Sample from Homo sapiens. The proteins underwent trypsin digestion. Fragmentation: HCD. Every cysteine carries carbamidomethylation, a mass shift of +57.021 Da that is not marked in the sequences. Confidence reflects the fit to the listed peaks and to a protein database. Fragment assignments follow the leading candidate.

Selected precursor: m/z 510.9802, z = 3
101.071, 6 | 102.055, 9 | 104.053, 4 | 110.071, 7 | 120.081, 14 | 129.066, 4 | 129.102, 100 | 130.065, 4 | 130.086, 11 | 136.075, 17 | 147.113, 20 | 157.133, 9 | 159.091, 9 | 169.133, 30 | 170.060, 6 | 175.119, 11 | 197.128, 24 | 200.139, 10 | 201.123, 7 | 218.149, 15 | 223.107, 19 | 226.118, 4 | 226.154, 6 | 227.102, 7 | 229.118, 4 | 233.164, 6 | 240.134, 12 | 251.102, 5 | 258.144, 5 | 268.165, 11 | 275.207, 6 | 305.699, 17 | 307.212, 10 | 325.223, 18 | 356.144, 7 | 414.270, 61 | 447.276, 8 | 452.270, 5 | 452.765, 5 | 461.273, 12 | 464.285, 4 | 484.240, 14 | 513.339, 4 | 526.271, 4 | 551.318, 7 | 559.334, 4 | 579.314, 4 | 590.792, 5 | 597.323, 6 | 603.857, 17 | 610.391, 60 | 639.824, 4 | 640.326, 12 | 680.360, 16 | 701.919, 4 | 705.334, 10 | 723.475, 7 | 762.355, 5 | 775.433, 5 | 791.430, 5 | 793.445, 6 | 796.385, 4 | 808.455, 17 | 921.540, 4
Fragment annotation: {"y1 +K": 147.113, "y2 +A": 218.149, "y4 +PV": 414.270, "y5 +V": 513.339, "y6 +P": 610.391, "y6^2+": 305.699, "y7 +I": 723.475, "y11^2+": 603.857, "y13^2+ +PV": 701.919, "b2 +KP": 226.154, "b3 +V": 325.223, "b5 +PE": 551.318, "b6 +E": 680.360, "b7 +K": 808.455, "b8 +I": 921.540, "b8^2+": 461.273, "b10^2+ +PV": 559.334, "y1-H2O": 129.102, "y1-NH3": 130.086, "y2-H2O": 200.139, "y2-NH3": 201.123, "b3-H2O": 307.212, "b7-NH3": 791.430, "b8-H2O^2+": 452.270, "b8-NH3^2+": 452.765, "int(PV-CO)": 169.133, "int(PV)": 197.128, "int(PE)": 227.102, "int(EK-H2O)": 240.134, "int(EK)": 258.144, "int(PVA)": 268.165, "int(PEE)": 356.144, "int(PVPVA)": 464.285, "int(PEEK)": 484.240, "int(PEEKI)": 597.323, "imm E": 102.055}
Hits: {"KPVPEEKIPVPVAK": "99%"}
Chemical formula: C72H123N17O19 | Error: +0.4 ppm | Intensity explained: 74% | Bond coverage: 11 of 13 | From protein: Titin (TTN, Q8WZ42) | Position in protein: 10277-10290 | Protein's organism: Homo sapiens | Residues whose order the peaks leave open: P4-E5, P11-V12